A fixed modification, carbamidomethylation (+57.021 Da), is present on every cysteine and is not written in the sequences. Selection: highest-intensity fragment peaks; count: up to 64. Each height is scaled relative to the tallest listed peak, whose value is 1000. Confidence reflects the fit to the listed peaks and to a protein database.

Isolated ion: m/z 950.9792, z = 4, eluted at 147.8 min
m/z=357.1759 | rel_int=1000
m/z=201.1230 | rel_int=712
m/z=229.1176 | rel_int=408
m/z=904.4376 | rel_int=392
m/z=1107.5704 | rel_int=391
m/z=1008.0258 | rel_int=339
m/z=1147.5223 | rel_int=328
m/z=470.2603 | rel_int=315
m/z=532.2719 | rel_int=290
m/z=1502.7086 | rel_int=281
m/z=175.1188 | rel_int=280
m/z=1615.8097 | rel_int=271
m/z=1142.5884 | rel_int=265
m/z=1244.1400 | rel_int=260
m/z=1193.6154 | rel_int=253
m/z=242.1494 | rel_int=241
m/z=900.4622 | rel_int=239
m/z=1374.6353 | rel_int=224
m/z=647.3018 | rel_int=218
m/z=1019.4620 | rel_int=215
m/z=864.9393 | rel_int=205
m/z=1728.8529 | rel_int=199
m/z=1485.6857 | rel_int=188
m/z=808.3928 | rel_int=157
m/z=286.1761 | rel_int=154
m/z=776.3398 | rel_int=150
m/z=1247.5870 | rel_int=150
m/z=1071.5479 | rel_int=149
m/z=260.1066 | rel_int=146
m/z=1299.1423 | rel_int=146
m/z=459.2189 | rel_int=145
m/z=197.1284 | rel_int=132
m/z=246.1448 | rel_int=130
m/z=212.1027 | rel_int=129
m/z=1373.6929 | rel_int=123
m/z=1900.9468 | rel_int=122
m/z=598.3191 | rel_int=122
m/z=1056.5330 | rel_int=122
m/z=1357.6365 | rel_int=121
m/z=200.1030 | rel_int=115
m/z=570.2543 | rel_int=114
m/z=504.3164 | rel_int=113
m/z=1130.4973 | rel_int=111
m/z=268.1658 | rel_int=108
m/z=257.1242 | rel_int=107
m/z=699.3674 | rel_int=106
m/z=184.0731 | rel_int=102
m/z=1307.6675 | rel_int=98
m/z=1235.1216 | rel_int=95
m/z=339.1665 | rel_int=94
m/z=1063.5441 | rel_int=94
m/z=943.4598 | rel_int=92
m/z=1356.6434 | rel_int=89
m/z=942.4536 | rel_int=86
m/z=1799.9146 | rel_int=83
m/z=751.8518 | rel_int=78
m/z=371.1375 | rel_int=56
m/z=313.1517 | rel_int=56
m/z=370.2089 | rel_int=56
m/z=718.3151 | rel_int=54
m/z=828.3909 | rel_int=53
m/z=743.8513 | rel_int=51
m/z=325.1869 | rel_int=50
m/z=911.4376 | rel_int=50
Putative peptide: DLQIQTTQQMQTTAAQITALLQQVQDKEDEIDR
Conf.: 99%
Monoisotopic mass: 3799.8898 Da | Intensity explained: 74% | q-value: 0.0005 | From protein: Leucine-rich repeat-containing protein DDB_G0290503 isoform X1 (LOC106569441, A0ABM3CUI0) | Position in protein: 404-436 | Organism: Salmo salar | Observed mass: 3799.888 Da | Residues the ladder does not order: D1-L2, T7-Q9, Q11-T13, Q16-I17, Q23-V24, E30-D32
Peak labels:
m/z=357.1759 | rel_int=1000 | ann=b3
m/z=201.1230 | rel_int=712 | ann=a2
m/z=229.1176 | rel_int=408 | ann=b2
m/z=904.4376 | rel_int=392 | ann=y7
m/z=1107.5704 | rel_int=391 | ann=none
m/z=1008.0258 | rel_int=339 | ann=none
m/z=1147.5223 | rel_int=328 | ann=y9
m/z=470.2603 | rel_int=315 | ann=b4
m/z=532.2719 | rel_int=290 | ann=y4
m/z=1502.7086 | rel_int=281 | ann=y12
m/z=175.1188 | rel_int=280 | ann=y1
m/z=1615.8097 | rel_int=271 | ann=y13
m/z=1142.5884 | rel_int=265 | ann=y20++
m/z=1244.1400 | rel_int=260 | ann=none
m/z=1193.6154 | rel_int=253 | ann=none
m/z=242.1494 | rel_int=241 | ann=LQ internal
m/z=900.4622 | rel_int=239 | ann=y15++
m/z=1374.6353 | rel_int=224 | ann=y11
m/z=647.3018 | rel_int=218 | ann=y5
m/z=1019.4620 | rel_int=215 | ann=y8
m/z=864.9393 | rel_int=205 | ann=y14++
m/z=1728.8529 | rel_int=199 | ann=none
m/z=1485.6857 | rel_int=188 | ann=y12-NH3
m/z=808.3928 | rel_int=157 | ann=y13++
m/z=286.1761 | rel_int=154 | ann=ITA internal
m/z=776.3398 | rel_int=150 | ann=y6
m/z=1247.5870 | rel_int=150 | ann=none
m/z=1071.5479 | rel_int=149 | ann=y18++
m/z=260.1066 | rel_int=146 | ann=QM internal
m/z=1299.1423 | rel_int=146 | ann=y23-NH3++
m/z=459.2189 | rel_int=145 | ann=QTTQ internal
m/z=197.1284 | rel_int=132 | ann=none
m/z=246.1448 | rel_int=130 | ann=none
m/z=212.1027 | rel_int=129 | ann=none
m/z=1373.6929 | rel_int=123 | ann=none
m/z=1900.9468 | rel_int=122 | ann=b17
m/z=598.3191 | rel_int=122 | ann=b5
m/z=1056.5330 | rel_int=122 | ann=b9
m/z=1357.6365 | rel_int=121 | ann=y11-NH3
m/z=200.1030 | rel_int=115 | ann=AQ internal
m/z=570.2543 | rel_int=114 | ann=none
m/z=504.3164 | rel_int=113 | ann=none
m/z=1130.4973 | rel_int=111 | ann=y9-NH3
m/z=268.1658 | rel_int=108 | ann=ITA-H2O internal
m/z=257.1242 | rel_int=107 | ann=QQ internal
m/z=699.3674 | rel_int=106 | ann=b6
m/z=184.0731 | rel_int=102 | ann=none
m/z=1307.6675 | rel_int=98 | ann=y23++
m/z=1235.1216 | rel_int=95 | ann=y22-NH3++
m/z=339.1665 | rel_int=94 | ann=b3-H2O
m/z=1063.5441 | rel_int=94 | ann=none
m/z=943.4598 | rel_int=92 | ann=none
m/z=1356.6434 | rel_int=89 | ann=y11-H2O
m/z=942.4536 | rel_int=86 | ann=none
m/z=1799.9146 | rel_int=83 | ann=y15
m/z=751.8518 | rel_int=78 | ann=y12++
m/z=371.1375 | rel_int=56 | ann=none
m/z=313.1517 | rel_int=56 | ann=none
m/z=370.2089 | rel_int=56 | ann=QIQ internal
m/z=718.3151 | rel_int=54 | ann=none
m/z=828.3909 | rel_int=53 | ann=none
m/z=743.8513 | rel_int=51 | ann=none
m/z=325.1869 | rel_int=50 | ann=none
m/z=911.4376 | rel_int=50 | ann=b8-NH3

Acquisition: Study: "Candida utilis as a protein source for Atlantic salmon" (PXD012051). organism=Salmo salar. The proteins were cleaved with trypsin. Spectra from Q Exactive.